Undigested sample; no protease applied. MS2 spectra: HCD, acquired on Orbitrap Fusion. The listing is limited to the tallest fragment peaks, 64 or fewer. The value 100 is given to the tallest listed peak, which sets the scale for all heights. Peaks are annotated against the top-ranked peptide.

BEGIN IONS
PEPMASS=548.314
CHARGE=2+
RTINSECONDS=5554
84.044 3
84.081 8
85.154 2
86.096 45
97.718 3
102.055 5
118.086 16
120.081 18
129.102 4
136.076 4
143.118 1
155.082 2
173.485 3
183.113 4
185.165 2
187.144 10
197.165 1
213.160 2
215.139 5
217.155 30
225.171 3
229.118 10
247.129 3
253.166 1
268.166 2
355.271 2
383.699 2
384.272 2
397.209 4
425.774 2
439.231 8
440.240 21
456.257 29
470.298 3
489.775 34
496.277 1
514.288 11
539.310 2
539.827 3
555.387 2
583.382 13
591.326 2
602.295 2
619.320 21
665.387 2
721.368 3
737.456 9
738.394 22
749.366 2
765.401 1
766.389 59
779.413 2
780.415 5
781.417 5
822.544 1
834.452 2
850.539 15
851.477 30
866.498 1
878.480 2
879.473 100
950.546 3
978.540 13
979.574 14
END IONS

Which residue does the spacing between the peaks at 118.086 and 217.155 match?
Spacing 99.069 -> valine (V), residue mass 99.068.

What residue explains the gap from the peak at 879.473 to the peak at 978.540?
Gap of 99.067 observed, consistent with residue mass 99.068 for valine (V).

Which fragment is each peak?
86.096 = L/I immonium, 118.086 = y1, 120.081 = F immonium, 136.076 = Y immonium, 185.165 = int(IV-28), 213.160 = int(IV), 217.155 = y2, 253.166 = b2-17, 383.699 = b6^2, 439.231 = b4-17, 440.240 = b7^2, 456.257 = b4, 489.775 = b8^2, 539.310 = precursor-18^2, 591.326 = a5, 602.295 = b5-17, 619.320 = b5, 738.394 = a6, 749.366 = b6-17, 766.389 = b6, 851.477 = a7, 879.473 = b7, 950.546 = a8, 978.540 = b8

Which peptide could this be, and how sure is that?
- RLADYFIVV, probability 99%
Probable co-eluting peptide: KLLDIPGLEV/2 at m/z 548.84, with 247.129 = y2, 355.271 = b3, 470.298 = b4, 514.288 = y5, 583.382 = b5, 737.456 = b7, 850.539 = b8